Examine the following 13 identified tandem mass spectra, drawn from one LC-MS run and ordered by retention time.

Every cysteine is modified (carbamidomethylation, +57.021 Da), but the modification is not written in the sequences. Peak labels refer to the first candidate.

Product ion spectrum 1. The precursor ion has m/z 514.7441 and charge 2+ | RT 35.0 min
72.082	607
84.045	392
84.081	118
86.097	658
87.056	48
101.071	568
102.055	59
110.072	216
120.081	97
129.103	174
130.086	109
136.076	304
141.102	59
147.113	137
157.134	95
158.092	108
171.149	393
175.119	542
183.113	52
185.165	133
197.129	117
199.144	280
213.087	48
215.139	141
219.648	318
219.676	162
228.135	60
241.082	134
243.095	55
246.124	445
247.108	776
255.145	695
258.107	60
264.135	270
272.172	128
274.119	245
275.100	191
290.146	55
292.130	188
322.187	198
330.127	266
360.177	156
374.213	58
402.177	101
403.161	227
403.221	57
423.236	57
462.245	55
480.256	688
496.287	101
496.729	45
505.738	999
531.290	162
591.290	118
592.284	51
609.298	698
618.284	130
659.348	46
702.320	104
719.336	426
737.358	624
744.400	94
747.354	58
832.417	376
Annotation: y1 at 175.119; y2 at 322.187; y3 at 423.236; y4 at 480.256; y5 at 609.298; y6 at 737.358; b2 at 292.130; y1-NH3 at 158.092; y4-H2O at 462.245; y5-H2O at 591.290; y6-H2O^2+ at 360.177; b2-H2O at 274.119; b2-NH3 at 275.100; b3-H2O at 402.177; b3-NH3 at 403.161; a1 at 101.071; a2 at 264.135; parent-H2O^2+ at 505.738; internal QE at 258.107; imm. E-H2O at 84.045; imm. E at 102.055; imm. F at 120.081; imm. Y at 136.076
Proposed sequence: QYQEGTFR (confidence 0.99)
Chemical formula: C45H65N13O15 | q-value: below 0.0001 | From protein: Phospholipase A2 (sPLA2, Q6AWR6) | Residues: 148-155

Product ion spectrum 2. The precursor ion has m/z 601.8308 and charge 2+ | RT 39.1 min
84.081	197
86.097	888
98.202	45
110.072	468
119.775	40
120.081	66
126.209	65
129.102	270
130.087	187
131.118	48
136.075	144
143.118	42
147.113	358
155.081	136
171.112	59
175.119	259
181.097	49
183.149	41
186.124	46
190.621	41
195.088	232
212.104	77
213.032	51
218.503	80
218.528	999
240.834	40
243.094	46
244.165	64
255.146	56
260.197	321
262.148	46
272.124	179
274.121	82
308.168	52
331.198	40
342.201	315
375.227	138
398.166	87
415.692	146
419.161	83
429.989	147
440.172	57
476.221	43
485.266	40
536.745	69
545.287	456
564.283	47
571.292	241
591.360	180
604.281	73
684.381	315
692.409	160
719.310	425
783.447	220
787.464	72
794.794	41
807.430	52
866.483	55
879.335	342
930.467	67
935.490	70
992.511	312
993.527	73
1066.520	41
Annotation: y1 at 147.113; y2 at 260.197; y5 at 591.360; y6 at 692.409; y7 at 807.430; y9 at 935.490; y10 at 992.511; y11^2+ at 545.287; y1-H2O at 129.102; y1-NH3 at 130.087; a2 at 183.149; internal PGG at 212.104; internal PGGAD at 398.166; imm. K-NH3 at 84.081; imm. L/I at 86.097; imm. H at 110.072
Proposed sequence: IPGGADTPPHLK (confidence 0.99)
Chemical formula: C54H87N15O16 | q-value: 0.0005 | From protein: Ryanodine receptor (RyR, Q24498) | Residues: 1269-1280

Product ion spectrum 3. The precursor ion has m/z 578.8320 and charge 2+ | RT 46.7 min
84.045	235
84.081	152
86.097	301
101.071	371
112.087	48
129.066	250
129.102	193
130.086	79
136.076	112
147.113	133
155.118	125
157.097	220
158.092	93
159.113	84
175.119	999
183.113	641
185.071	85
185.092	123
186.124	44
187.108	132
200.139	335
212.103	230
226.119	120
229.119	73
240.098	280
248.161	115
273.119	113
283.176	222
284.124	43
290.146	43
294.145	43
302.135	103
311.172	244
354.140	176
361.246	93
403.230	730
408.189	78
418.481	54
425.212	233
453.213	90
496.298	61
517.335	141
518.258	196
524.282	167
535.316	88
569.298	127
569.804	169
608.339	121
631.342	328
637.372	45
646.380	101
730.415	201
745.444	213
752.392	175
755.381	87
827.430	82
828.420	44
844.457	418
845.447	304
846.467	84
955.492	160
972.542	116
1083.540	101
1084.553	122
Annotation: y1 at 147.113; y2 at 248.161; y3 at 361.246; y5 at 517.335; y6 at 646.380; y7 at 745.444; y10^2+ at 535.316; b2 at 185.092; y1-H2O at 129.102; y1-NH3 at 130.086; a2 at 157.097; imm. E-H2O at 84.045; imm. K-NH3 at 84.081; imm. L/I at 86.097; imm. Q at 101.071
Proposed sequence: SPQVVEGVLTK (confidence 0.90)
Chemical formula: C51H89N13O17 | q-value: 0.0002

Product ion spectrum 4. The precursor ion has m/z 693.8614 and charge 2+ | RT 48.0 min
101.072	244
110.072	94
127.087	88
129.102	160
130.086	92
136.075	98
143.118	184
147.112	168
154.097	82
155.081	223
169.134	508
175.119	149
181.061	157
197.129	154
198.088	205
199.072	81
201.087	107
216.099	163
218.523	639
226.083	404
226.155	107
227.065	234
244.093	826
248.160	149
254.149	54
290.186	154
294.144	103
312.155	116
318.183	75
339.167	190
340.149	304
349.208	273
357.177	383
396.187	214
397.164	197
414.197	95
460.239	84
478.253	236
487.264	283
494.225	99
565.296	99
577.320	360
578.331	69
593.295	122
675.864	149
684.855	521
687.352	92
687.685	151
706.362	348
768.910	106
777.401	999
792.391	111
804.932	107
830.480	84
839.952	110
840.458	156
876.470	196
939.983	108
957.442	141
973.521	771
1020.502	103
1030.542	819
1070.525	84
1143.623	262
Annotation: y1 at 147.112; y2 at 248.160; y3 at 349.208; y4 at 478.253; y5 at 577.320; y6 at 706.362; y7 at 777.401; y8 at 876.470; y9 at 973.521; y9^2+ at 487.264; y10 at 1030.542; y11 at 1143.623; b2 at 244.093; b3 at 357.177; b4 at 414.197; y1-H2O at 129.102; y1-NH3 at 130.086; y4-H2O at 460.239; b2-H2O at 226.083; b2-NH3 at 227.065; b3-H2O at 339.167; b3-NH3 at 340.149; b4-H2O at 396.187; b5-NH3 at 494.225; b6-NH3 at 593.295; b8-H2O at 792.391; b10-H2O at 1020.502; a1 at 101.072; a2 at 216.099; parent-H2O^2+ at 684.855; internal GP-CO at 127.087; internal GP at 155.081; internal PV-CO at 169.134; internal PV at 197.129; internal AE at 201.087; internal GPV at 254.149
Proposed sequence: QDLGPVAEVETTK (confidence 0.99)
Chemical formula: C59H99N15O23 | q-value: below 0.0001 | From protein: RE16337p (Dmel\CG9921, Q9VXH4) | Residues: 21-33

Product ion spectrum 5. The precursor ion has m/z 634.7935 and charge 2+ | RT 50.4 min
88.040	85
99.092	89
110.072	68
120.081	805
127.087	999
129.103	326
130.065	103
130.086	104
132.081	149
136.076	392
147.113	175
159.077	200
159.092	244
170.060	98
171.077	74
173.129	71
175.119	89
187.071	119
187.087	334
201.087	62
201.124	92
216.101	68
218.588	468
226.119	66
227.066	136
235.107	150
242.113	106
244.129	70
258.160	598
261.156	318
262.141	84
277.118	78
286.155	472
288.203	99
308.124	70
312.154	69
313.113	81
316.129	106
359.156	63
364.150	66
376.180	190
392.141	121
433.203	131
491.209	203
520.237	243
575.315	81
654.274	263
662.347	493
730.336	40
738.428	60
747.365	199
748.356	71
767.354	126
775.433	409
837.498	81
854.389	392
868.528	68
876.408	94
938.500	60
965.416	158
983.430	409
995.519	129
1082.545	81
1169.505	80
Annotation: y1 at 147.113; y2 at 261.156; y3 at 376.180; y4 at 491.209; y5 at 654.274; y6 at 767.354; y7 at 854.389; y8 at 983.430; y9 at 1169.505; b2 at 286.155; y1-H2O at 129.103; y1-NH3 at 130.086; y2-NH3 at 244.129; y3-NH3 at 359.156; y8-H2O at 965.416; a2 at 258.160; imm. D at 88.040; imm. Y at 136.076; imm. W at 159.092
Proposed sequence: VWESLYDDNK (confidence 0.99)
Chemical formula: C57H81N13O20 | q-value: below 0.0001 | From protein: Carboxylic ester hydrolase (alpha-Est7, Q9VIB5) | Residues: 559-568

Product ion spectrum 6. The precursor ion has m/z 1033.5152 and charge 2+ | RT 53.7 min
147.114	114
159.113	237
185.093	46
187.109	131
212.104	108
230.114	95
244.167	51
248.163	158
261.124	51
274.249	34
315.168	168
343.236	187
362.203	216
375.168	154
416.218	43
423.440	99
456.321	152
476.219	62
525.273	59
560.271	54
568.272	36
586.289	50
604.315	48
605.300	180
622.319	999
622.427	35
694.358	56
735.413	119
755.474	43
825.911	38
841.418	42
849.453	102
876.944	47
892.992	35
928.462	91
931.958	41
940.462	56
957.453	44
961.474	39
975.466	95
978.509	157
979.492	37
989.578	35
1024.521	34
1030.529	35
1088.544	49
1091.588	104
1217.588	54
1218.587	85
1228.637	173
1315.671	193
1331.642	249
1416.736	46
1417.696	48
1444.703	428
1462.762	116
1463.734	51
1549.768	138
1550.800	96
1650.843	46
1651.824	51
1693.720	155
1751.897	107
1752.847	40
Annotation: y1 at 147.114; y2 at 248.163; y3 at 362.203; y4 at 525.273; y5 at 622.319; y6 at 735.413; y7 at 849.453; y8 at 978.509; y9 at 1091.588; y10 at 1228.637; y11 at 1315.671; y12 at 1462.762; y13 at 1549.768; y14 at 1650.843; y14^2+ at 825.911; y15 at 1751.897; y16^2+ at 940.462; b2 at 187.109; b3 at 315.168; b4 at 416.218; b9 at 975.466; b10 at 1088.544; b11 at 1217.588; b12 at 1331.642; b13 at 1444.703; y5-H2O at 604.315; y5-NH3 at 605.300; y8-NH3 at 961.474; y16-NH3^2+ at 931.958; b6-H2O at 586.289; b9-H2O at 957.453; a2 at 159.113; parent-H2O^2+ at 1024.521; internal QT-H2O at 212.104; internal QT at 230.114; internal PY at 261.124; internal PYN at 375.168; internal PYNT at 476.219
Proposed sequence: SVQTTSFSHIENLPYNTK (confidence 0.99)
Chemical formula: C91H140N24O31 | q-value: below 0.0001 | From protein: Bent, isoform F (bt, D1YSG0) | Residues: 4430-4447

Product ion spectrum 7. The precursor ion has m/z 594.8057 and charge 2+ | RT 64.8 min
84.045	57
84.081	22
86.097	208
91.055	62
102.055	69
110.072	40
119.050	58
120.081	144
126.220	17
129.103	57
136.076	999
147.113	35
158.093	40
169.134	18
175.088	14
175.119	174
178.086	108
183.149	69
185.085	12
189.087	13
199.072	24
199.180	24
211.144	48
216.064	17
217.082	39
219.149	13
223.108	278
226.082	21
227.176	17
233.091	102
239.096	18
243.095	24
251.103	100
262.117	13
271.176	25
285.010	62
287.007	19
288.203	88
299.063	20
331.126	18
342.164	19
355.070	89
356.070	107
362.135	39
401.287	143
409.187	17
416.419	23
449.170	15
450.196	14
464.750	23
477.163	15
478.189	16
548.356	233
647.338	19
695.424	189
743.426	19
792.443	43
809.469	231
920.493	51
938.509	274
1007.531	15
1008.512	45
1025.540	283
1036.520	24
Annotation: y1 at 175.119; y2 at 288.203; y3 at 401.287; y4 at 548.356; y5 at 695.424; y6 at 809.469; y7 at 938.509; y8 at 1025.540; b2 at 251.103; y1-NH3 at 158.093; y2-NH3 at 271.176; y6-NH3 at 792.443; y7-H2O at 920.493; y8-H2O at 1007.531; y8-NH3 at 1008.512; b2-H2O at 233.091; b3-H2O at 362.135; b4-NH3 at 477.163; a2 at 223.108; internal SE-CO at 189.087; internal SE-H2O at 199.072; internal LL-CO at 199.180; internal SE at 217.082; internal LL at 227.176; internal NF at 262.117; internal SEN at 331.126; internal NFF at 409.187; imm. E-H2O at 84.045; imm. L/I at 86.097; imm. E at 102.055; imm. F at 120.081; imm. Y at 136.076
Proposed sequence: YSENFFLLR (confidence 0.99)
Chemical formula: C57H81N13O15 | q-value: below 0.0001

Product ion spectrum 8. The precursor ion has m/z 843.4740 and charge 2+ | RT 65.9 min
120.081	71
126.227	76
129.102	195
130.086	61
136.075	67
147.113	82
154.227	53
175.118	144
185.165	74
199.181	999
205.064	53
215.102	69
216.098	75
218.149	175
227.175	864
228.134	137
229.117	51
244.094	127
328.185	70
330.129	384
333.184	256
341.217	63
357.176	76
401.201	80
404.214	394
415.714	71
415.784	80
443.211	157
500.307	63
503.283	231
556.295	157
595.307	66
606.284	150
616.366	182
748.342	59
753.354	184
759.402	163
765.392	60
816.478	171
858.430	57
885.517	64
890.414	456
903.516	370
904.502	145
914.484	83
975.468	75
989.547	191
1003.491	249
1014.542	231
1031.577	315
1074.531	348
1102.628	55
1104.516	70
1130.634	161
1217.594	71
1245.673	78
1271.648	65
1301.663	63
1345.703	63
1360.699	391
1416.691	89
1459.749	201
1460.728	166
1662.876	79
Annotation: y1 at 147.113; y2 at 218.149; y4 at 404.214; y5 at 503.283; y6 at 616.366; y8 at 816.478; y9 at 903.516; y10 at 1031.577; y11 at 1130.634; y12 at 1245.673; y13 at 1360.699; y14 at 1459.749; b2 at 227.175; b5 at 556.295; y1-H2O at 129.102; y1-NH3 at 130.086; y9-H2O at 885.517; y10-NH3 at 1014.542; a2 at 199.181; internal VD at 215.102; internal QS at 216.098; internal VQ at 228.134; internal LVD at 328.185; internal VDD at 330.129; internal VADA at 357.176; internal LVDD at 443.211
Proposed sequence: LLVDDVQSSLLVADAK (confidence 0.99)
Chemical formula: C74H128N18O26 | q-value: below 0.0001
Likely interfering peptide: GVLDNIALHFTGDASR [z=2] - y1 at 175.118; y6 at 606.284; y7 at 753.354; y8 at 890.414; y9 at 1003.491; y10 at 1074.531; y12 at 1301.663; y13 at 1416.691

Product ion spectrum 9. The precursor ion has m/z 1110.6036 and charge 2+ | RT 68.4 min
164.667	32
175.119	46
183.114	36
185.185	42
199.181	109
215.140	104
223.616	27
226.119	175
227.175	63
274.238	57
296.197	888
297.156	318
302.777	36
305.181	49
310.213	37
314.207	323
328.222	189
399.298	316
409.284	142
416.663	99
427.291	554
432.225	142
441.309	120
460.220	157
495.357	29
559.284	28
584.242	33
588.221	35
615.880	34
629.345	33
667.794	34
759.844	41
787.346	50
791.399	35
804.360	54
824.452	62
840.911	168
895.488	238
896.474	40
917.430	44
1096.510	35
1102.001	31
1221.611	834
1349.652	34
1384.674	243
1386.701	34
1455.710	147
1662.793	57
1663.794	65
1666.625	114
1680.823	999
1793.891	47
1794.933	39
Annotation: y3 at 305.181; y8 at 824.452; y9 at 895.488; y12 at 1221.611; y13 at 1384.674; y14 at 1455.710; y16 at 1680.823; y16^2+ at 840.911; y17 at 1793.891; b3 at 314.207; b4 at 427.291; y16-NH3 at 1663.794; b2-H2O at 183.114; b3-H2O at 296.197; b4-H2O at 409.284; a4 at 399.298; internal LI-CO at 199.181; internal TL at 215.140; internal PQ at 226.119; internal LI at 227.175; internal PQA at 297.156; internal TLI-H2O at 310.213; internal TLI at 328.222; internal TLII at 441.309; internal PQAY at 460.220
Proposed sequence: VTLIIPQAYPNDAGSYVLSAK (confidence 0.90)
Chemical formula: C102H162N24O31 | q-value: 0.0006

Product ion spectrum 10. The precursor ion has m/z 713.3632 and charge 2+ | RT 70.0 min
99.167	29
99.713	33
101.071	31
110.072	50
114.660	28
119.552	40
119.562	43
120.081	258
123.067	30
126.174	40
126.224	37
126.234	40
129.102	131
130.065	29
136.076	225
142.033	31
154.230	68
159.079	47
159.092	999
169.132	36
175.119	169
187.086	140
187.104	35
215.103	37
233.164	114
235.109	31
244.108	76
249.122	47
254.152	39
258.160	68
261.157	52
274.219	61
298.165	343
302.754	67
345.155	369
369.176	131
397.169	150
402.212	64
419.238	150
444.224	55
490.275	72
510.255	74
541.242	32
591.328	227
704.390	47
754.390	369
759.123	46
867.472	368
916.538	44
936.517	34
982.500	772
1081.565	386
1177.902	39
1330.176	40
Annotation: y1 at 175.119; y3 at 419.238; y4 at 490.275; y5 at 591.328; y6 at 754.390; y7 at 867.472; y8 at 982.500; y9 at 1081.565; b2 at 159.079; b3 at 345.155; b4 at 444.224; y3-NH3 at 402.212; b5-H2O at 541.242; internal VD at 215.103; internal GW at 244.108; imm. F at 120.081; imm. Y at 136.076; imm. W at 159.092
Proposed sequence: TGWVDLYTAPFR (confidence 0.99)
Chemical formula: C68H96N16O18 | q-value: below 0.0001 | From protein: Venom dipeptidyl peptidase 4 (ome, A2RVG6) | Residues: 606-617

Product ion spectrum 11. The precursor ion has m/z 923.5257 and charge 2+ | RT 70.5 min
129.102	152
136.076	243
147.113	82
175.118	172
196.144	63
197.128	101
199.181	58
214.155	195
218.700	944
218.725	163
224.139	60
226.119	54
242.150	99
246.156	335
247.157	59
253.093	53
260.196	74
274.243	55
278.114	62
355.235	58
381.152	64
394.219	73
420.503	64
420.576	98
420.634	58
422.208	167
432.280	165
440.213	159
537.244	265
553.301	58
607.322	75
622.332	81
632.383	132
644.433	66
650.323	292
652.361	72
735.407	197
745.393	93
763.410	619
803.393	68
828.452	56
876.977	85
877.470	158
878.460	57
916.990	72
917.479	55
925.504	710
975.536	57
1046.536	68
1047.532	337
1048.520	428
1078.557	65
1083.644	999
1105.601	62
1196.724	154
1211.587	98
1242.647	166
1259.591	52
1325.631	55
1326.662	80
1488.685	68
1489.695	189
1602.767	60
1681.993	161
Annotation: y1 at 147.113; y2 at 260.196; y4 at 432.280; y6 at 644.433; y11 at 1083.644; y12 at 1196.724; b5 at 422.208; b6 at 537.244; b7 at 650.323; b8 at 763.410; b10 at 917.479; b8-H2O at 745.393; a2 at 129.102; a5 at 394.219; a7 at 622.332; internal PGA at 226.119; internal AGHD at 381.152; internal PGAVD at 440.213; internal PGAVDL at 553.301
Proposed sequence: GVAGHDLLPGAVDLVTALK (confidence 0.99)
Chemical formula: C83H140N22O25 | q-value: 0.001 | From protein: Very long-chain fatty acid transport protein (Fatp3, Q8SXR7) | Residues: 248-266

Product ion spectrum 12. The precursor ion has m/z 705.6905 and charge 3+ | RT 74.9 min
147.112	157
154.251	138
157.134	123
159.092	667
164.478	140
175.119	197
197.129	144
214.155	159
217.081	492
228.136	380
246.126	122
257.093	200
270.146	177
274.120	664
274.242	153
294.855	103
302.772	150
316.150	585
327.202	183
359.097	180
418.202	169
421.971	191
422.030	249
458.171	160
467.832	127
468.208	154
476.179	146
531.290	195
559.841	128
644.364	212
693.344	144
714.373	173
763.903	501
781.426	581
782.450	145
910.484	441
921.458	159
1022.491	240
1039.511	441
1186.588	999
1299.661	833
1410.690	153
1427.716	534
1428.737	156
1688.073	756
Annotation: y1 at 175.119; y3 at 418.202; y4 at 531.290; y5 at 644.364; y6 at 781.426; y7 at 910.484; y8 at 1039.511; y9 at 1186.588; y10 at 1299.661; y11 at 1427.716; y11^2+ at 714.373; y12^2+ at 763.903; y15^2+ at 921.458; b2 at 274.120; y8-NH3 at 1022.491; y11-NH3 at 1410.690; a2 at 246.126; internal SE at 217.081; internal SEV at 316.150; internal VVQ at 327.202; internal CSEV at 476.179
Proposed sequence: LCSEVVQIFEEHLLNER (confidence 0.99)
Chemical formula: C92H147N25O30S | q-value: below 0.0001 | From protein: Tubulin-specific chaperone D (Tbcd, Q9VQ78) | Residues: 1010-1026

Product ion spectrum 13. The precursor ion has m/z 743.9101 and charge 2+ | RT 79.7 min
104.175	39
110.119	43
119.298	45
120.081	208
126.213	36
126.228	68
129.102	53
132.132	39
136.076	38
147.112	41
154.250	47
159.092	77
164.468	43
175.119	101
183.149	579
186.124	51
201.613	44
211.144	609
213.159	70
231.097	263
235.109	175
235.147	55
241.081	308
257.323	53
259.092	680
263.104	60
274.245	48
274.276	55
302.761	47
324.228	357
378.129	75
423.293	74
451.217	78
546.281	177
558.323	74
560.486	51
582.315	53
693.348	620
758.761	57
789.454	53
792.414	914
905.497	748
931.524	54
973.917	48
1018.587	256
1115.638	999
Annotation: y1 at 175.119; y4 at 546.281; y5 at 693.348; y6 at 792.414; y7 at 905.497; y8 at 1018.587; y9 at 1115.638; y9^2+ at 558.323; b2 at 259.092; b5 at 582.315; b2-H2O at 241.081; b4-H2O at 451.217; a2 at 231.097; internal LP-CO at 183.149; internal LP at 211.144; internal IV at 213.159; internal LPL at 324.228; imm. F at 120.081; imm. W at 159.092
Proposed sequence: EELPLIVFANWR (confidence 0.99)
Chemical formula: C71H107N17O18 | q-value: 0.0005 | From protein: Acetyl-CoA carboxylase, isoform A (Acc, A1Z784) | Residues: 2167-2178

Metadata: The sample was obtained from Drosophila melanogaster. Digest: trypsin. Spectra were acquired by HCD fragmentation; the instrument was Q Exactive HF.